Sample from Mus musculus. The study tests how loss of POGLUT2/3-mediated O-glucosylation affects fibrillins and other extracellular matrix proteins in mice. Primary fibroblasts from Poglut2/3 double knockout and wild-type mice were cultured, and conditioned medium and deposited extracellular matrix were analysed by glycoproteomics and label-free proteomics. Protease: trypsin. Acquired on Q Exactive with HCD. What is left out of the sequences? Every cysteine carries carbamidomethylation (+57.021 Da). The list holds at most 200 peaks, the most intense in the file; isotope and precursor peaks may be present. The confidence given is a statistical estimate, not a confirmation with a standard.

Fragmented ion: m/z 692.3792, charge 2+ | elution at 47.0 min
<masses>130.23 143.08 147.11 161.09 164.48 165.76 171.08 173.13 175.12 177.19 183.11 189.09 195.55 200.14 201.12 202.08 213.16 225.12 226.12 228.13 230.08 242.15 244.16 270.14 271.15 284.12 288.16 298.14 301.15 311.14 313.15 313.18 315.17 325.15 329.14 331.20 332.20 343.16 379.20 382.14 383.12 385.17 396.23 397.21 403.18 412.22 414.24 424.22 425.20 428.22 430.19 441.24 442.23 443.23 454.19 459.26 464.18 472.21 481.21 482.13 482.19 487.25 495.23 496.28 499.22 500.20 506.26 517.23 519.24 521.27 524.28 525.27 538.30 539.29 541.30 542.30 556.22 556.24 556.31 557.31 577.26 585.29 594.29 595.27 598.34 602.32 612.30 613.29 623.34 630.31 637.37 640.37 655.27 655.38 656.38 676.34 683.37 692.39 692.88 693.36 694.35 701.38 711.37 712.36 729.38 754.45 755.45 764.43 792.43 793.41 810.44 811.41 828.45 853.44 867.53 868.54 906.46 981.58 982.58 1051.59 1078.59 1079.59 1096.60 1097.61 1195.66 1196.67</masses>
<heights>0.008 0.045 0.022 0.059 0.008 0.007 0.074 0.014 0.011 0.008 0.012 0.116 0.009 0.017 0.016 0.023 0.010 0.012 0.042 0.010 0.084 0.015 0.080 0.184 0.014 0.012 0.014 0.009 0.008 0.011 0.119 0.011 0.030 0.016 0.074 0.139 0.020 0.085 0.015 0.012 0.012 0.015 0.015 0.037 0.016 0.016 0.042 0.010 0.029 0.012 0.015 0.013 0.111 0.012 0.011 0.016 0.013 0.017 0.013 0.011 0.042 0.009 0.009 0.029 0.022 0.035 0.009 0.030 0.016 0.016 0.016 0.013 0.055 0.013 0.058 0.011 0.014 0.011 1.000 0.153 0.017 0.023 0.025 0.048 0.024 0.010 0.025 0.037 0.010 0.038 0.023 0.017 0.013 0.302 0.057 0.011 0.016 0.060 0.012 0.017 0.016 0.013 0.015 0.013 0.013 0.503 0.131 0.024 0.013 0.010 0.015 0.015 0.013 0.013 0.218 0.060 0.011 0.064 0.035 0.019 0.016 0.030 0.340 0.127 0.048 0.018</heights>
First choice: STVN[Deamidated]NIVVPQSPK (0.99)
Modified residues: deamidation on N4
Formula: C60H102N16O21
Theoretical neutral mass: 1382.7405 Da
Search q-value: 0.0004
Protein match: Tissue factor pathway inhibitor (Tfpi, O54819)
Residues whose order the peaks leave open: S1-T2
What each peak is: 147.11 is y1, 161.09 is a2, 171.08 is b2-H2O, 173.13 is TV-CO internal, 183.11 is TV-H2O internal, 189.09 is b2, 200.14 is NI-CO internal, 201.12 is TV internal, 202.08 is N[Deamidated]N-CO internal, 213.16 is IV internal, 226.12 is PQ internal, 228.13 is NI internal, 230.08 is N[Deamidated]N internal, 244.16 is y2, 270.14 is b3-H2O, 271.15 is b3-H2O iso1, 288.16 is b3, 313.15 is PQS internal, 313.18 is y3-H2O, 329.14 is VN[Deamidated]N internal, 331.20 is y3, 332.20 is y3 iso1, 343.16 is N[Deamidated]NI internal, 385.17 is b4-H2O, 403.18 is b4, 412.22 is VPQS internal, 430.19 is TVN[Deamidated]N internal, 441.24 is y4-H2O, 442.23 is y4-NH3, 443.23 is y4-NH3 iso1, 459.26 is y4, 499.22 is b5-H2O, 500.20 is b5-NH3, 517.23 is b5, 538.30 is y5-H2O, 556.31 is y5, 557.31 is y5 iso1, 598.34 is y11^2+, 602.32 is a6, 612.30 is b6-H2O, 613.29 is b6-NH3, 630.31 is b6, 637.37 is y6-H2O, 655.38 is y6, 656.38 is y6 iso1, 683.37 is parent-H2O^2+, 701.38 is a7, 711.37 is b7-H2O, 712.36 is b7-NH3, 729.38 is b7, 754.45 is y7, 755.45 is y7 iso1, 810.44 is b8-H2O, 811.41 is b8-NH3, 828.45 is b8, 867.53 is y8, 868.54 is y8 iso1, 981.58 is y9, 982.58 is y9 iso1, 1078.59 is y10-H2O, 1079.59 is y10-NH3, 1096.60 is y10, 1097.61 is y10 iso1, 1195.66 is y11, 1196.67 is y11 iso1